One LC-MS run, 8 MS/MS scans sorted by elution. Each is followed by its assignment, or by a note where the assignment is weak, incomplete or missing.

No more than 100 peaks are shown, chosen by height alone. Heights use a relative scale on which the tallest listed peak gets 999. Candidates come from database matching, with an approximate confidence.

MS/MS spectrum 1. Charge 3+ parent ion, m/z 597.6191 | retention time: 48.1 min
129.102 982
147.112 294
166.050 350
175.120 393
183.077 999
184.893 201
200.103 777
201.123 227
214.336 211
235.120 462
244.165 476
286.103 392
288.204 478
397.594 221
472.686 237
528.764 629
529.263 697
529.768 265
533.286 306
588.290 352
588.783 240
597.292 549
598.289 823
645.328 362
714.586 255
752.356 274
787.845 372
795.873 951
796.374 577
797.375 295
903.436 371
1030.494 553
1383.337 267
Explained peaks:
183.077 b2-NH3
795.873 y13++
200.103 b2
796.374 y13++ isotope
1030.494 y8
288.204 y2
175.120 y1
645.328 y5
752.356 y12++
Plausible peptides:
#1 AQSSEEKQQENNELR picked at isotope +1, 90%

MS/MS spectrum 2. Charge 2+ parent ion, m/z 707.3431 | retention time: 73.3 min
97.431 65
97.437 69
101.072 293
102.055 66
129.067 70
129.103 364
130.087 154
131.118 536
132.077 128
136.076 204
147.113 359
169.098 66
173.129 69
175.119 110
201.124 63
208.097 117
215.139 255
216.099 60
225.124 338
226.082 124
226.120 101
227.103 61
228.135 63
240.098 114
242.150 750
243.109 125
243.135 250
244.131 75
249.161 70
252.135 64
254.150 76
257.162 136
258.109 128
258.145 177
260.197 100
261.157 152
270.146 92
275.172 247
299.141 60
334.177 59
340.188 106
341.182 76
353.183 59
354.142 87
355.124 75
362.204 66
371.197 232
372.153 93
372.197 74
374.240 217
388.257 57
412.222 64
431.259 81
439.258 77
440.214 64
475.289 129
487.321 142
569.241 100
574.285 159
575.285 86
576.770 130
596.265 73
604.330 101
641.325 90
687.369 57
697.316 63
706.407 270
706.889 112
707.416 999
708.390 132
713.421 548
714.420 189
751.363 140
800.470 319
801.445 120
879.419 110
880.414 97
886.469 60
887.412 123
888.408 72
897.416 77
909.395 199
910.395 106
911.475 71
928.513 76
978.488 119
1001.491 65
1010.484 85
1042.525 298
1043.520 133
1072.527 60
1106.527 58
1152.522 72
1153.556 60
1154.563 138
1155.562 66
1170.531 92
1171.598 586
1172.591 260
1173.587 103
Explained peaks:
242.150 GAL internal
129.103 y1-H2O
147.113 y1
225.124 b2-H2O
101.072 Q immonium
215.139 a2
243.135 b2
371.197 b3
136.076 Y immonium
130.087 y1-NH3
751.363 y7
576.770 y10-H2O++
475.289 y5
978.488 y9-CH4SO
879.419 y8
604.330 y6
260.197 y2
880.414 y8 isotope
1170.531 y10
372.197 b3 isotope
1152.522 y10-H2O
102.055 E immonium
440.214 y8++
216.099 SGA internal
353.183 b3-H2O
687.369 y7-CH4SO
388.257 y4
Plausible peptides:
#1 IEQYQM(+15.99)ESGALK picked at isotope +1, 99%

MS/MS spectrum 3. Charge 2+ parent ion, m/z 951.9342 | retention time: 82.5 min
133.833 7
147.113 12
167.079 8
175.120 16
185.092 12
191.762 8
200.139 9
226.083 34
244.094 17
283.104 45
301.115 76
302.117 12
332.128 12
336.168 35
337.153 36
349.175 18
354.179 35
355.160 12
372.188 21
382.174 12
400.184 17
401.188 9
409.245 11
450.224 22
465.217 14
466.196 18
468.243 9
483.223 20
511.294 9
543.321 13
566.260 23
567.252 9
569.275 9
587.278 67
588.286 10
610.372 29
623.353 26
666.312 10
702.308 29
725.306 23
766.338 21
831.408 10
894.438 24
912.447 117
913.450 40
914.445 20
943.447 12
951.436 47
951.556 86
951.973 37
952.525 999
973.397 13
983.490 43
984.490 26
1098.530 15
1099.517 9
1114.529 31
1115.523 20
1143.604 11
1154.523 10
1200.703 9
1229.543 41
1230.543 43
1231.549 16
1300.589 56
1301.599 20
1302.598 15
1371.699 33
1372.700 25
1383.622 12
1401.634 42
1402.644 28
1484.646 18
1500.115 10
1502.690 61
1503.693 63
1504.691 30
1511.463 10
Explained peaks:
912.447 y8
301.115 b3
587.278 y5
1503.693 y14 isotope
1502.690 y14
1300.589 y12
951.436 precursor++
283.104 b3-H2O
1230.543 y11 isotope
983.490 y9
1401.634 y13
1229.543 y11
913.450 y8 isotope
226.083 b2-H2O
1114.529 y10
1504.691 y14 2nd isotope
702.308 y6
1402.644 y13 isotope
984.490 y9 isotope
894.438 y8-H2O
450.224 y4
372.188 a4
1301.599 y12 isotope
1115.523 y10 isotope
483.223 b5-H2O
349.175 y3
244.094 b2
400.184 b4
1231.549 y11 2nd isotope
1302.598 y12 2nd isotope
973.397 b10-NH3
382.174 b4-H2O
147.113 y1
1383.622 y13-H2O
302.117 b3 isotope
588.286 y5 isotope
569.275 y5-H2O
401.188 b4 isotope
Plausible peptides:
#1 ENGVTTADMAPLDHTSDK picked at isotope +1, 99%

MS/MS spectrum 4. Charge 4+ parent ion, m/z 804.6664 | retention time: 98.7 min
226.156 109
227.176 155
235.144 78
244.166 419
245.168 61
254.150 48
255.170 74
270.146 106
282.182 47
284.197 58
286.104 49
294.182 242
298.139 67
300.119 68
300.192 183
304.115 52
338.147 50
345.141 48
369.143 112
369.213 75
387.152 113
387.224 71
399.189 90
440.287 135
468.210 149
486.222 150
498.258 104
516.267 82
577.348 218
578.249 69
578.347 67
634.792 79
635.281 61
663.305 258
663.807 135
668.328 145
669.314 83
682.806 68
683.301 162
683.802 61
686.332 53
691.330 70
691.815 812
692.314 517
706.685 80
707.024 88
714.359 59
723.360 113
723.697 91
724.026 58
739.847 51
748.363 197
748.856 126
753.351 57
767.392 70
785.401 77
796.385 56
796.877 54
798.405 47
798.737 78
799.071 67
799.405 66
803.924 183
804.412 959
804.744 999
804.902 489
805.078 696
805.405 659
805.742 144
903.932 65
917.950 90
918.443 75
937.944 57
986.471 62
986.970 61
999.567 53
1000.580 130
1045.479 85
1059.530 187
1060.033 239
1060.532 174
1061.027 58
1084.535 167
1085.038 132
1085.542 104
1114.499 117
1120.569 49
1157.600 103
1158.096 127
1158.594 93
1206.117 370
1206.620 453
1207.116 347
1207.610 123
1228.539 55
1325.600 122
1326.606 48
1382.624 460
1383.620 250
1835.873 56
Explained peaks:
1206.620 y23++ isotope
244.166 y2
1206.117 y23++
1207.116 y23++ 2nd isotope
294.182 VPP internal
1060.033 y20++ isotope
577.348 y5
1059.530 y20++
300.192 b3
1060.532 y20++ 2nd isotope
440.287 y4
1158.096 y22++ isotope
1207.610 y23++ 3rd isotope
387.152 EEQ internal
369.143 EEQ-H2O internal
226.156 y2-H2O
498.258 b5-H2O
1157.600 y22++
1158.594 y22++ 2nd isotope
707.024 y20+++ isotope
516.267 b5
706.685 y20+++
785.401 b8-H2O
369.213 b4-H2O
387.224 b4
578.347 y5 isotope
903.932 y17++
245.168 y2 isotope
1061.027 y20++ 3rd isotope
686.332 b7-H2O
304.115 SES internal
286.104 SES-H2O internal
282.182 b3-H2O
Plausible peptides:
#1 SLVSESTVPPVPTLGGKEEQGNSDLDHPVPK picked at isotope +2, 90%

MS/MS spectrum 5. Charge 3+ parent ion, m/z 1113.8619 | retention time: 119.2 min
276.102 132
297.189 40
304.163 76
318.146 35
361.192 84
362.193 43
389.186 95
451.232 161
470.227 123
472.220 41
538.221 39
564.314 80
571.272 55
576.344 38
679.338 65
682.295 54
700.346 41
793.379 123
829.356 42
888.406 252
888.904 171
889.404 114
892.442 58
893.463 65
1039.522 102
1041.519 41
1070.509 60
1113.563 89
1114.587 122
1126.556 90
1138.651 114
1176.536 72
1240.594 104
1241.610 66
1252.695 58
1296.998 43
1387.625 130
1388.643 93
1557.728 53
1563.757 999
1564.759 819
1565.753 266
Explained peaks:
1563.757 y12
1564.759 y12 isotope
1565.753 y12 2nd isotope
888.406 b13++
888.904 b13++ isotope
889.404 b13++ 2nd isotope
564.314 y4
1041.519 y8
Plausible peptides:
#1 QVFERWMEWQPEEQAWHSYINFELR picked at isotope +1, 45%

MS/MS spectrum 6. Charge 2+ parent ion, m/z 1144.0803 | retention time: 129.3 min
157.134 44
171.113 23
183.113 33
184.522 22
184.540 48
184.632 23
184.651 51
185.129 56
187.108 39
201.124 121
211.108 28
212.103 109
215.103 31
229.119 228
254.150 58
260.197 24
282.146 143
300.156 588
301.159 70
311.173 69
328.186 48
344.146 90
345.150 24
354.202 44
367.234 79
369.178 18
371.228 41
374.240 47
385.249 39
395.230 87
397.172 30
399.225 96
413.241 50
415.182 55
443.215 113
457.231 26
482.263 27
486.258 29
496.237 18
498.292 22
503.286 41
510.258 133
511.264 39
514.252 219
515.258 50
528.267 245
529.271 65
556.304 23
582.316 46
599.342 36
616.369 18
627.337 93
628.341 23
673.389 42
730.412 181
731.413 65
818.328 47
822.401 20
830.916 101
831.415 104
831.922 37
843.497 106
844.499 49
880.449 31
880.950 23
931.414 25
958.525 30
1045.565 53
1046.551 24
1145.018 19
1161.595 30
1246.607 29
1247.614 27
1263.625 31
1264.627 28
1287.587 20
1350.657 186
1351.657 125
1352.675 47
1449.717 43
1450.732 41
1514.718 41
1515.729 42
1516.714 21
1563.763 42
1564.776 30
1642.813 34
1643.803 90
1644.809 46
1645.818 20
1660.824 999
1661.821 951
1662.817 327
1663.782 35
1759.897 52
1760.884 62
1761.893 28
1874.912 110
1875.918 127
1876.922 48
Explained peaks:
1660.824 y15
1661.821 y15 isotope
300.156 b3
1662.817 y15 2nd isotope
528.267 b5
229.119 b2
1350.657 y12
730.412 y7
282.146 b3-H2O
510.258 b5-H2O
1875.918 y17 isotope
1351.657 y12 isotope
201.124 a2
1874.912 y17
212.103 PN internal
843.497 y8
831.415 y15++ isotope
830.916 y15++
399.225 VAID internal
627.337 b6
1643.803 y15-NH3
395.230 b4-H2O
301.159 b3 isotope
311.173 VPN internal
731.413 y7 isotope
529.271 b5 isotope
185.129 AI internal
1045.565 y10
1759.897 y16
413.241 b4
844.499 y8 isotope
328.186 IDV internal
1876.922 y17 2nd isotope
374.240 y3
1644.809 y15-NH3 isotope
157.134 AI-CO internal
1449.717 y13
673.389 y6
1563.763 y14
1450.732 y13 isotope
503.286 y4
511.264 b5-H2O isotope
385.249 a4
187.108 VS internal
831.922 y15++ 2nd isotope
599.342 y5-NH3
1642.813 y15-H2O
215.103 DV internal
880.449 y16++
1263.625 y11
1564.776 y14 isotope
958.525 y9
486.258 y4-NH3
1246.607 y11-NH3
1264.627 y11 isotope
211.108 b2-H2O
1247.614 y11-NH3 isotope
260.197 y2
171.113 VA internal
628.341 b6 isotope
880.950 y16++ isotope
822.401 y15-NH3++
1645.818 y15-NH3 2nd isotope
616.369 y5
Plausible peptides:
#1 EVAIDVPNVSW(+31.99)SDIGGLENIK, 90%

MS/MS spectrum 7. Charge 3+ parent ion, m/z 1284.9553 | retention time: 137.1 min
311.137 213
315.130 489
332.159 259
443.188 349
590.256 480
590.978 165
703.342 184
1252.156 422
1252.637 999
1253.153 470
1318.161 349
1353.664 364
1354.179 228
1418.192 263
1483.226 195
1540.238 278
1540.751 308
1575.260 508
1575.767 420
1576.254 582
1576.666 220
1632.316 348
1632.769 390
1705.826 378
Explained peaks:
1252.637 y24++
315.130 b3
590.256 b5
1632.769 b31++
1705.826 y32++
1353.664 y26++
443.188 b4
1318.161 y25++
1632.316 y31++
1540.751 y29++ isotope
1540.238 y29++
1418.192 y27++
703.342 b6
Plausible peptides:
#1 DQAQFLADEEAMPALFSALSVSSTERTPPSSSEQ(+0.98)PK, 45%

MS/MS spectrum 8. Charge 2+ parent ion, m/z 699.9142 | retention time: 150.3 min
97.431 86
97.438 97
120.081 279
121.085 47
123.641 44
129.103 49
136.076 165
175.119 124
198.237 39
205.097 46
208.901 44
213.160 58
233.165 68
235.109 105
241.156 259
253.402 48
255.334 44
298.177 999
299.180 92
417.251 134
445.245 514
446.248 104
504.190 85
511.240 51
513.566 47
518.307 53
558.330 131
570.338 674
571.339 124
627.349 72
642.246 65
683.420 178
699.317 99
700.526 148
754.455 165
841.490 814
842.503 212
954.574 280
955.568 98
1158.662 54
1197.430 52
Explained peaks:
298.177 b3
841.490 y8
570.338 y5
445.245 b4
954.574 y9
120.081 F immonium
241.156 b2
683.420 y6
754.455 y7
417.251 a4
558.330 b5
175.119 y1
571.339 y5 isotope
446.248 b4 isotope
299.180 b3 isotope
627.349 b6-H2O
213.160 a2
1158.662 y11
121.085 F immonium isotope
205.097 GF internal
Plausible peptides:
#1 (+27.99)-LVGFISAIPANIR, 90%

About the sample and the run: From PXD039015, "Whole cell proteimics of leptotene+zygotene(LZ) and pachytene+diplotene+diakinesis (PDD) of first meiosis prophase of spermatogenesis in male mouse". Origin (species): Mus musculus. Digestion: trypsin. Instrument: Q Exactive Plus (fragmentation by HCD).